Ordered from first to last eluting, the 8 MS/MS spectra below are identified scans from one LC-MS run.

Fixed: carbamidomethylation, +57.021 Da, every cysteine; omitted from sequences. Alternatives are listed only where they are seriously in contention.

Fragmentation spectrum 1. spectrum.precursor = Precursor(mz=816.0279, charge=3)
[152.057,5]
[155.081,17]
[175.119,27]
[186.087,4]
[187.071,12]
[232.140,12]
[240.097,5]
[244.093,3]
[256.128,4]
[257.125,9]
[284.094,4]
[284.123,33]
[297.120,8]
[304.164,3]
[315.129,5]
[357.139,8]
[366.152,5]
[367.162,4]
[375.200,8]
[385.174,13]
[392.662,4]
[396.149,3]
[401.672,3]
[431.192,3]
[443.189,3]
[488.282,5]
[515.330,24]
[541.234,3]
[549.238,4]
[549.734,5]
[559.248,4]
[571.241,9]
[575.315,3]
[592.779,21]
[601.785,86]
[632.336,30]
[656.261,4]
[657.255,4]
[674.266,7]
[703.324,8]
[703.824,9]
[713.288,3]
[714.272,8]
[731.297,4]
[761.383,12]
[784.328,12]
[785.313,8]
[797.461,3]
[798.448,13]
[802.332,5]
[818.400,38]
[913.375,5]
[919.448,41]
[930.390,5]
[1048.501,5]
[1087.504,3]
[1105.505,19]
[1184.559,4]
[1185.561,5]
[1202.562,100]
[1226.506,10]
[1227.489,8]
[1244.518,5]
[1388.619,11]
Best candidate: QSGTGQDGAQQGEPGETGEGSLAER [confident, 99%]
Bonds covered: 19 of 24; Source protein: TIGR02302 family protein (SPO0335, Q5LXB7); Taxon: Ruegeria pomeroyi
Assigned peaks: y1 at 175.119 | y2 at 304.164 | y3 at 375.200 | y4 at 488.282 | y5 at 575.315 | y6 at 632.336 | y7 at 761.383 | y8 at 818.400 | y9 at 919.448 | y10 at 1048.501 | y11 at 1105.505 | y12 at 1202.562 | y12^2 at 601.785 | y14 at 1388.619 | b5 at 431.192 | b6 at 559.248 | b7 at 674.266 | b8 at 731.297 | b9 at 802.332 | b10 at 930.390 | b13 at 1244.518 | y12-H2O at 1184.559 | y12-H2O^2 at 592.779 | b4-NH3 at 357.139 | b6-H2O at 541.234 | b7-H2O at 656.261 | b7-NH3 at 657.255 | b8-H2O at 713.288 | b8-NH3 at 714.272 | b9-H2O at 784.328 | b9-NH3 at 785.313 | b10-NH3 at 913.375 | b13-H2O at 1226.506 | b13-NH3 at 1227.489 | int(PG) at 155.081 | int(GQ) at 186.087 | int(GE) at 187.071 | int(QD) at 244.093 | int(QQ) at 257.125 | int(GEP) at 284.123 | int(QGE-H2O) at 297.120 | int(QGE) at 315.129 | int(PGET) at 385.174 | int(QQGE) at 443.189 | y12-H2O 13C at 1185.561

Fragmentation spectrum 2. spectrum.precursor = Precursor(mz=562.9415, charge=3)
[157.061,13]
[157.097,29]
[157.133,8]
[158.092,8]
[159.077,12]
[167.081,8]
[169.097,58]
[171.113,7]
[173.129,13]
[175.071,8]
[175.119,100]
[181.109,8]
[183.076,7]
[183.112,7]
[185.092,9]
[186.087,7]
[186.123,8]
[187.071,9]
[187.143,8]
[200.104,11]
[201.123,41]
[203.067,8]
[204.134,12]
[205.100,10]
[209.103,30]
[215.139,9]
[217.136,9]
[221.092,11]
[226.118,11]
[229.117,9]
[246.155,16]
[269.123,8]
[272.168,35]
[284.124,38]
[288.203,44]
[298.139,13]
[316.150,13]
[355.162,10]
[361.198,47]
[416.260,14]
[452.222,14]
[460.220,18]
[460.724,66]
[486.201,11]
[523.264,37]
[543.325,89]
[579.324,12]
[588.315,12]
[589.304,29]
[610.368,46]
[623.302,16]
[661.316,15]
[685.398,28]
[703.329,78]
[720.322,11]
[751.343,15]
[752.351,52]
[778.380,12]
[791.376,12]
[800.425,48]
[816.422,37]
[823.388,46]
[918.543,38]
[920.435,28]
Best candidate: EVM[+15.9949]GATNPADAAPGTIR [probable, 90%]
Bonds covered: 6 of 16; Source protein: Nucleoside diphosphate kinase (ndk, Q5LQP4); Taxon: Ruegeria pomeroyi
Assigned peaks: y1 at 175.119 | y2 at 288.203 | y5 at 543.325 | y5^2 at 272.168 | y7 at 685.398 | y8 at 800.425 | b2 at 229.117 | y1-NH3 at 158.092 | y3-H2O^2 at 186.123 | b5-H2O at 486.201 | b8-CH4SO at 752.351 | a2 at 201.123 | int(APG) at 226.118 | int(PAD) at 284.124 | int(PADA) at 355.162

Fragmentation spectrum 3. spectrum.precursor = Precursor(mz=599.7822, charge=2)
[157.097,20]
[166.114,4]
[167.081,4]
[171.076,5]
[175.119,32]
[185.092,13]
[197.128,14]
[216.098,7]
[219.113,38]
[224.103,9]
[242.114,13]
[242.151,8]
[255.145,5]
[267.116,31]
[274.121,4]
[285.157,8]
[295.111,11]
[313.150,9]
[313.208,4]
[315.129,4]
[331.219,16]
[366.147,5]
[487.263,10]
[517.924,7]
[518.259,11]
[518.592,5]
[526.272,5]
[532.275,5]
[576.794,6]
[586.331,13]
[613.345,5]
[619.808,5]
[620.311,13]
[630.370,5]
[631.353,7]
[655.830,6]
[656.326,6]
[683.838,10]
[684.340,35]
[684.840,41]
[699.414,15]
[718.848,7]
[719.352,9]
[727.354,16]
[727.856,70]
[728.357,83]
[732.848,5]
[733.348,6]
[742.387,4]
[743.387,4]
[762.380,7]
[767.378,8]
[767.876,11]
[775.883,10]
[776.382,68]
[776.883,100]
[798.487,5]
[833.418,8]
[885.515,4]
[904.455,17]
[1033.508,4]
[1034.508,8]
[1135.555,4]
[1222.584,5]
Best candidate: YMAAMVNEAAK [probable, 90%]
Bonds covered: 5 of 10; Source protein: Enoyl-CoA hydratase/isomerase/3-hydroxyacyl-CoA dehydrogenase (SPO0772, Q5LVD0); Taxon: Ruegeria pomeroyi
Assigned peaks: y5 at 532.275 | y7 at 762.380 | y8 at 833.418 | y9 at 904.455 | y10^2 at 518.259 | b2 at 295.111 | b3 at 366.147 | a2 at 267.116

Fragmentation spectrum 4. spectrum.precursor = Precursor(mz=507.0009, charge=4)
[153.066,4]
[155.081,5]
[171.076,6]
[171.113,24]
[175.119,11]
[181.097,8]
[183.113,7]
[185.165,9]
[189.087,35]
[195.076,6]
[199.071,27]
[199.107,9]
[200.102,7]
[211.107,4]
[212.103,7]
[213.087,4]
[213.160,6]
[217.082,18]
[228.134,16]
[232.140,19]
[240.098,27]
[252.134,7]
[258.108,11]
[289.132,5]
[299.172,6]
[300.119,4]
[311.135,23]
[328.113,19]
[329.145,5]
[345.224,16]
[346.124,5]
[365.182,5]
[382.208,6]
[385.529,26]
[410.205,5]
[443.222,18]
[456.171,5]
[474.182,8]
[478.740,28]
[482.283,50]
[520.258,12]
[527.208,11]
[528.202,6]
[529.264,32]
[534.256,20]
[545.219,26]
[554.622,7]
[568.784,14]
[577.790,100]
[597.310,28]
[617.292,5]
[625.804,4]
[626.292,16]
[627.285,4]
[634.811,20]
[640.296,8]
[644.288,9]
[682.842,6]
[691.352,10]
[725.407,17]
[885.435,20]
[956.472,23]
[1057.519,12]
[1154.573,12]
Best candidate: DTEQAVLNPTACKDHLGR [confident, 99%]
Bonds covered: 16 of 17; Source protein: Inosine-5'-monophosphate dehydrogenase (guaB, Q5LRT5); Taxon: Ruegeria pomeroyi
Assigned peaks: y1 at 175.119 | y2 at 232.140 | y3 at 345.224 | y4 at 482.283 | y5 at 597.310 | y6 at 725.407 | y7 at 885.435 | y7^2 at 443.222 | y8 at 956.472 | y8^2 at 478.740 | y9 at 1057.519 | y9^2 at 529.264 | y10 at 1154.573 | y10^2 at 577.790 | y10^3 at 385.529 | y11^2 at 634.811 | y12^2 at 691.352 | b2 at 217.082 | b3 at 346.124 | b4 at 474.182 | b5 at 545.219 | b6 at 644.288 | y9-H2O^2 at 520.258 | y10-H2O^2 at 568.784 | y11-H2O^2 at 625.804 | y11-NH3^2 at 626.292 | y12-NH3^2 at 682.842 | b2-H2O at 199.071 | b3-H2O at 328.113 | b4-H2O at 456.171 | b5-H2O at 527.208 | a2 at 189.087 | int(AV) at 171.113 | int(PT-H2O) at 181.097 | int(VL-CO) at 185.165 | int(PT) at 199.107 | int(QA) at 200.102 | int(NP) at 212.103 | int(VL) at 213.160 | int(LN) at 228.134 | int(EQ-H2O) at 240.098 | int(EQ) at 258.108 | int(CK) at 289.132 | int(QAV) at 299.172 | int(EQA-H2O) at 311.135 | int(EQA) at 329.145

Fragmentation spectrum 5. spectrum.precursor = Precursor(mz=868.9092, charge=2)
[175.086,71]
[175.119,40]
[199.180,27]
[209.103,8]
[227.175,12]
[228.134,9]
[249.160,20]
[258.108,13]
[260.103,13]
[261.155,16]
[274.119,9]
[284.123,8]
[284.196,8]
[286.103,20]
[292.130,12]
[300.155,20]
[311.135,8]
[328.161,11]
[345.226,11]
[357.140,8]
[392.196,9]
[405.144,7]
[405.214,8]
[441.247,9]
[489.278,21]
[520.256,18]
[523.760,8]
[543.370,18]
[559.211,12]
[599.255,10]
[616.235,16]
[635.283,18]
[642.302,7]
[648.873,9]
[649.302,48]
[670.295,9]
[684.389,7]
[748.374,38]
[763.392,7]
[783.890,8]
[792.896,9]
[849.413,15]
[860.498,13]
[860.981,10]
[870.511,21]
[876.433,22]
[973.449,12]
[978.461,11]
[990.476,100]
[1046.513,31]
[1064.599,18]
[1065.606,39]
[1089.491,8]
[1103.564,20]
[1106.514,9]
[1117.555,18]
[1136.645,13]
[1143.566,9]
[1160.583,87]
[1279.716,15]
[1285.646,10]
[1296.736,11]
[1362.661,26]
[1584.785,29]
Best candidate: LLGEAM[+15.9949]QETIDGAMNK [confident, 99%]
Bonds covered: 10 of 15; Source protein: Trigger factor (tig, Q5LR43); Taxon: Ruegeria pomeroyi
Assigned peaks: y2 at 261.155 | y3 at 392.196 | y5 at 520.256 | y6 at 635.283 | y7 at 748.374 | y8 at 849.413 | y9 at 978.461 | y10 at 1106.514 | b2 at 227.175 | b3 at 284.196 | y10-NH3 at 1089.491 | a2 at 199.180

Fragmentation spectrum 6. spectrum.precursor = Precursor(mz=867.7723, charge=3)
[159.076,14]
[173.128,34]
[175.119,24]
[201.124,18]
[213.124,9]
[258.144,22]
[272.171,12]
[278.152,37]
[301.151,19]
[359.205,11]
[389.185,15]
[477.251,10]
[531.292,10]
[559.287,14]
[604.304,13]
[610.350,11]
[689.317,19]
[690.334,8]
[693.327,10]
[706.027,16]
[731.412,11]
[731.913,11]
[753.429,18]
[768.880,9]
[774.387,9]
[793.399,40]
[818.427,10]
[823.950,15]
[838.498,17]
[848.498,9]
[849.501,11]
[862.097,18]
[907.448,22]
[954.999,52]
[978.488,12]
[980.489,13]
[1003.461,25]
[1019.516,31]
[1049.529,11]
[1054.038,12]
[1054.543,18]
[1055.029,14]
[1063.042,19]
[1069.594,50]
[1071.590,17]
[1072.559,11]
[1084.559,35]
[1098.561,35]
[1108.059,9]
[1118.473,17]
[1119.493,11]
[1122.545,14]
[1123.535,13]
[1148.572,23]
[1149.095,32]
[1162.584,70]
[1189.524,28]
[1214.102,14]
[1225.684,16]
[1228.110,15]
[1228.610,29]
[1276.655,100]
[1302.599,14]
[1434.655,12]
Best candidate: SAVLDRPVPQRLEGQFDESAQMK [confident, 99%]
Bonds covered: 12 of 22; Source protein: Metal-dependent carboxypeptidase (SPO2053, Q5LRS2); Taxon: Ruegeria pomeroyi
Assigned peaks: y2 at 278.152 | y4 at 477.251 | y6 at 693.327 | y17^2 at 980.489 | b2 at 159.076 | b3 at 258.144 | b11^2 at 610.350 | b13^2 at 731.412 | b15^2 at 823.950 | b17^2 at 954.999 | b18^2 at 1019.516 | b19^2 at 1063.042 | b20^2 at 1098.561 | b21^2 at 1162.584 | b22^2 at 1228.110 | y3-NH3 at 389.185 | y18-H2O^2 at 1049.529 | b19-H2O^2 at 1054.038 | precursor-NH3^3 at 862.097 | b13^2 13C at 731.913 | b19-H2O^2 13C at 1054.543 | b22^2 13C at 1228.610
Probably mixed in: TAQMLADWQGTGDSPR, 2+, precursor 867.40. Ions: y1 at 175.119 | y2 at 272.171 | b3 at 301.151 | y3 at 359.205 | y7 at 689.317 | y9 at 1003.461 | y11 at 1189.524 | y12 at 1302.599

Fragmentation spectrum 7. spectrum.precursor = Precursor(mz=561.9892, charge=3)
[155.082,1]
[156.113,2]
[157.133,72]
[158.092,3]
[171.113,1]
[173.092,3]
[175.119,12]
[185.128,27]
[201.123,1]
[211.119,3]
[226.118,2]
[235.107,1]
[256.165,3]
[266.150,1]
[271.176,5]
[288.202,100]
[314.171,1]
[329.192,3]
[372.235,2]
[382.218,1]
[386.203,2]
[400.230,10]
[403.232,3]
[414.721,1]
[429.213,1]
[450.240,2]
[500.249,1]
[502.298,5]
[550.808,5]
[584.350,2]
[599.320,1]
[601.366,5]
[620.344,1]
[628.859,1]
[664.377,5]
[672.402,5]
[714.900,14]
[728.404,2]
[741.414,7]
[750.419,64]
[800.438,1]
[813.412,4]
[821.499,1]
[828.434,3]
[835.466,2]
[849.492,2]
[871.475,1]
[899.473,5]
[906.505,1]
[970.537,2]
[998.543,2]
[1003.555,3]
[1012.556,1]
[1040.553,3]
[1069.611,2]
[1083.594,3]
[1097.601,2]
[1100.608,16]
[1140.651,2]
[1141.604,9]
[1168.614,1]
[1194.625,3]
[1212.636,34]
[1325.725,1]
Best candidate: AIATARPPAYAVVDLR [confident, 99%]
Bonds covered: 14 of 15; Source protein: Photosynthetic apparatus regulatory protein RegA (regA, A0A5C6); Taxon: Ruegeria pomeroyi
Assigned peaks: y1 at 175.119 | y2 at 288.202 | y3 at 403.232 | y4 at 502.298 | y5 at 601.366 | y6 at 672.402 | y7 at 835.466 | y8 at 906.505 | y9 at 1003.555 | y10 at 1100.608 | y10^2 at 550.808 | y11^2 at 628.859 | y12^2 at 664.377 | y13^2 at 714.900 | y14^2 at 750.419 | b2 at 185.128 | b3 at 256.165 | b6 at 584.350 | b9 at 849.492 | b10 at 1012.556 | b11 at 1083.594 | y1-NH3 at 158.092 | y2-NH3 at 271.176 | y3-NH3 at 386.203 | y11-NH3^2 at 620.344 | y14-H2O^2 at 741.414 | a2 at 157.133 | a9 at 821.499 | int(AT-H2O) at 155.082 | int(AV) at 171.113 | int(AT) at 173.092 | int(AY) at 235.107 | int(PPA) at 266.150 | int(VVD) at 314.171 | int(TAR) at 329.192 | int(ATAR) at 400.230 | int(PPAY) at 429.213 | int(PPAYA) at 500.249 | int(PPAYAV) at 599.320

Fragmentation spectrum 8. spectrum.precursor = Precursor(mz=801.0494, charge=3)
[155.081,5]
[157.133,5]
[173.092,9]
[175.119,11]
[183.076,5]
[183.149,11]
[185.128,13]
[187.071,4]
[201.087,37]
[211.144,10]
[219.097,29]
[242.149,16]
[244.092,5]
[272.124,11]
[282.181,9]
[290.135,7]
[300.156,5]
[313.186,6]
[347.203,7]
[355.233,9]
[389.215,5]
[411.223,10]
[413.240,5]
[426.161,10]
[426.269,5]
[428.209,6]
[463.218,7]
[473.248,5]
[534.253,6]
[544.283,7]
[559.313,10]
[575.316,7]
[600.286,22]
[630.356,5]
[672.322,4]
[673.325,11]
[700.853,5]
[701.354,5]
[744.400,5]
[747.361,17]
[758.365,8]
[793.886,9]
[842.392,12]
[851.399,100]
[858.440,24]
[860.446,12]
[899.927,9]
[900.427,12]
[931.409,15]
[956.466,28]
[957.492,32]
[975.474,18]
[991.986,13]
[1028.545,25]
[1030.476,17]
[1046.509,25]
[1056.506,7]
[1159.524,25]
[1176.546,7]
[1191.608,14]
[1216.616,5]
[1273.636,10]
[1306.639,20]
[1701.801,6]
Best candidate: RSTQAEEEVEKLDADPLAEAAE [confident, 99%]
Bonds covered: 15 of 21; Source protein: DNA-binding protein HU, putative (SPO2612, Q5LQ84); Taxon: Ruegeria pomeroyi
Assigned peaks: y2 at 219.097 | y3 at 290.135 | b4 at 473.248 | b5 at 544.283 | b6 at 673.325 | b8 at 931.409 | b9 at 1030.476 | b10 at 1159.524 | b12^2 at 700.853 | b13^2 at 758.365 | b14^2 at 793.886 | b15 at 1701.801 | b15^2 at 851.399 | b16^2 at 899.927 | b17^2 at 956.466 | b18^2 at 991.986 | b19^2 at 1056.506 | y2-H2O at 201.087 | y3-H2O at 272.124 | b15-H2O^2 at 842.392 | int(LA-CO) at 157.133 | int(PL-CO) at 183.149 | int(LA) at 185.128 | int(DA) at 187.071 | int(PL) at 211.144 | int(PLA) at 282.181 | int(LDA) at 300.156 | int(PLAE) at 411.223 | b12^2 13C at 701.354 | b16^2 13C at 900.427
Probably mixed in: EAEGGLADLGDLDTAR, 2+, precursor 801.88. Ions: y1 at 175.119 | y3 at 347.203 | y5 at 575.316 | y7 at 747.361 | y8 at 860.446 | y9 at 975.474 | y10 at 1046.509 | y12 at 1216.616 | y13 at 1273.636

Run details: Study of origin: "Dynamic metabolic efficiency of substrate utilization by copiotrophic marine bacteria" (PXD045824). Species listed for the study: Alteromonas macleodii and Ruegeria pomeroyi DSS-3. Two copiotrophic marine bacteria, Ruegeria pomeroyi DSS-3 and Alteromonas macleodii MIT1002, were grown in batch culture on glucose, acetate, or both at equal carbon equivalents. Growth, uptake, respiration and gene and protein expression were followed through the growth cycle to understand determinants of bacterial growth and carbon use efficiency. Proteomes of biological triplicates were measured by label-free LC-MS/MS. Conditions of this sample: strain: DSS-3; material: cells; medium: acetate. Digestion protease: trypsin. Mass spectrometer: Orbitrap Fusion.